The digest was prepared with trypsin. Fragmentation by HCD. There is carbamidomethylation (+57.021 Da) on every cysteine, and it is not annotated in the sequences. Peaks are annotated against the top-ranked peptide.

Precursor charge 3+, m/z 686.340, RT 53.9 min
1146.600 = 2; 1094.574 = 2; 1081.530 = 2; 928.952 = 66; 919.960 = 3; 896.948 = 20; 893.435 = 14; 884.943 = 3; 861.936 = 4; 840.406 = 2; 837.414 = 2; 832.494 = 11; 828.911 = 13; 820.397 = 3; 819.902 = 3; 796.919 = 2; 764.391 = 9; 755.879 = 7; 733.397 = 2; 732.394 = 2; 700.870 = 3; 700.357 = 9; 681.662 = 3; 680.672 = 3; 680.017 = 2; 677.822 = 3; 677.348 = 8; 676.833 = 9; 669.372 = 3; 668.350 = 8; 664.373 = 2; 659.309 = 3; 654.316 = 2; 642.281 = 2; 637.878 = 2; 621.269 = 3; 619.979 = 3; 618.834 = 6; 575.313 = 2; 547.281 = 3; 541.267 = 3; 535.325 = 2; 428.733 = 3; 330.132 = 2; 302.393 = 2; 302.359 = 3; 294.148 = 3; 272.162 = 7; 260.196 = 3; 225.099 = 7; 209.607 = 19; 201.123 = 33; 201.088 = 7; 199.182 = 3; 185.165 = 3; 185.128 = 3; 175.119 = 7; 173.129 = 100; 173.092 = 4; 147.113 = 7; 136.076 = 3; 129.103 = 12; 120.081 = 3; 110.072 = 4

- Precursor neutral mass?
  2055.998 Da, calculated as (m/z − 1.00728) × 3.

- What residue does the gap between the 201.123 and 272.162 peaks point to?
  Here the gap is 71.039, a match for alanine (A) with its residue mass of 71.037.

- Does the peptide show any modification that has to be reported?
  Yes. To be listed: oxidation on M16.

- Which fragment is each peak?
  129.103 is y1-H2O; 136.076 is imm. Y; 147.113 is y1; 173.092 is internal AE-CO; 173.129 is a2; 185.128 is internal IA; 201.088 is internal AE; 201.123 is b2; 272.162 is b3; 294.148 is y2; 330.132 is internal AEE; 535.325 is y4; 575.313 is y9^2; 618.834 is y10^2; 664.373 is y5; 680.672 is precursor-NH3^3; 700.357 is y11^2; 732.394 is y12-CH4SO^2; 755.879 is y12-NH3^2; 764.391 is y12^2; 819.902 is y13-H2O^2; 820.397 is y13-NH3^2; 828.911 is y13^2; 893.435 is y14^2; 896.948 is y15-CH4SO^2; 928.952 is y15^2

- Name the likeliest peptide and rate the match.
  SIAEEQYSDLEKEKIM(ox)K
Probability correct: 99%
Alternative assignments: -